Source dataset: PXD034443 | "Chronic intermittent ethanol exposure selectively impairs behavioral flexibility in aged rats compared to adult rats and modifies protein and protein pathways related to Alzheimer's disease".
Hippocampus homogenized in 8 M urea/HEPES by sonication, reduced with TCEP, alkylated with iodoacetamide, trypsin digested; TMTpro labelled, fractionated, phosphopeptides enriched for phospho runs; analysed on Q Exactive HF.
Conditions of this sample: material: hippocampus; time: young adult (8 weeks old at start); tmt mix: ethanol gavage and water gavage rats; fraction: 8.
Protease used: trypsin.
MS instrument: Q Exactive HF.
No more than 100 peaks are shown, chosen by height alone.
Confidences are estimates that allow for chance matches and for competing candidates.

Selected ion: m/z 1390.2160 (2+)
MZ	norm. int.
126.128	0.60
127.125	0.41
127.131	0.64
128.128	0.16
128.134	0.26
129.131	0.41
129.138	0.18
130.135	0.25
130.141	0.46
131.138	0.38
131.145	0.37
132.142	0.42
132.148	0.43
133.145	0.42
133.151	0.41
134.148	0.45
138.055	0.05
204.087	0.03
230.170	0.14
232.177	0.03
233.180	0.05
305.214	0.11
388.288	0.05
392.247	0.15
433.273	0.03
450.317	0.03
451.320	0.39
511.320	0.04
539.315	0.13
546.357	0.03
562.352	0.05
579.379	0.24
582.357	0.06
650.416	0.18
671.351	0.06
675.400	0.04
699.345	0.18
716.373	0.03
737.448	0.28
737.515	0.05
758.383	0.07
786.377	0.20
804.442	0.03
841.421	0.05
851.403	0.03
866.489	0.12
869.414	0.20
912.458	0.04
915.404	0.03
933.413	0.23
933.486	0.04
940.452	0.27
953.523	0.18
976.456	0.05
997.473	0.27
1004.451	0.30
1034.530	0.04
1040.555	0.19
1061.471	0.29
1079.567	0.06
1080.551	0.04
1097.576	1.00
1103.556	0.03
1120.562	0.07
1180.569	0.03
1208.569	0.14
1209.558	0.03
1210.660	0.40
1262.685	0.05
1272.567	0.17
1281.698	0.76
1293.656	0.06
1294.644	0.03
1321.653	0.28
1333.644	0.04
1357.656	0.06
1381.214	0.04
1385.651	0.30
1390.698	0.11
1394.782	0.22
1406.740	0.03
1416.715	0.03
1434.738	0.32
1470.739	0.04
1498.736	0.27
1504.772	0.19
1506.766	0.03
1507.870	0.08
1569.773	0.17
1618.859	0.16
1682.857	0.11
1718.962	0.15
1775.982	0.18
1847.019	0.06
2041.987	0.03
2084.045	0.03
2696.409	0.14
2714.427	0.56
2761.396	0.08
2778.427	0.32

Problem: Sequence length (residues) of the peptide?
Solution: 21 residues long.

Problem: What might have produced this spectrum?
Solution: (+304.21)-SFC(+57.02)SM(+15.99)AGPNLIAIGSSESAQK(+304.21) 99%

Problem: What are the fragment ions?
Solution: y1 +K(+304.21) (451.320); y2 +Q (579.379); y3 +A (650.416); y4 +S (737.448); y5 +E (866.489); y6 +S (953.523); y7 +S (1040.555); y8 +G (1097.576); y9 +I (1210.660); y10 +A (1281.698); y11 +I (1394.782); y12 +L (1507.870); y14 +PN (1718.962); y15 +G (1775.982); y16 +A (1847.019); b1 +(+304.21)-S (392.247); b2 +F (539.315); b3 +C(+57.02) (699.345); b4 +S (786.377); b5 +M(+15.99) (933.413); b6 +A (1004.451); b7 +G (1061.471); b9 +PN (1272.567); b10 +L (1385.651); b11 +I (1498.736); b12 +A (1569.773); b13 +I (1682.857); y2-NH3 (562.352); y8-H2O (1079.567); y8-NH3 (1080.551); b5-CH4SO (869.414); b5-H2O (915.404); b6-CH4SO (940.452); b7-CH4SO (997.473); b9-CH4SO (1208.569); b10-CH4SO (1321.653); b11-CH4SO (1434.738); b13-CH4SO (1618.859); a2 (511.320); a3 (671.351); a4 (758.383); a6 (976.456); a10 (1357.656); a11 (1470.739); precursor-H2O(2+) (1381.214); tag ion (305.214); reporter ion (126.128); reporter ion (127.125); reporter ion (127.131); reporter ion (128.128); reporter ion (128.134); reporter ion (129.131); reporter ion (129.138); reporter ion (130.135); reporter ion (130.141); reporter ion (131.138); reporter ion (131.145); reporter ion (132.142); reporter ion (132.148); reporter ion (133.145); reporter ion (133.151); reporter ion (134.148)

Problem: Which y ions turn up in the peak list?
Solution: y1, y2, y3, y4, y5, y6, y7, y8, y9, y10, y11, y12, y14, y15 and y16.

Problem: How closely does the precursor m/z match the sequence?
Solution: Calculation gives m/z 1390.2161, hence an error of -0.1 ppm.

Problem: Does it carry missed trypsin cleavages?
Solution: The peptide contains none.

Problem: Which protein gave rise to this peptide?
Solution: N(G),N(G)-dimethylarginine dimethylaminohydrolase 1 (Ddah1, O08557), residues 176 to 196.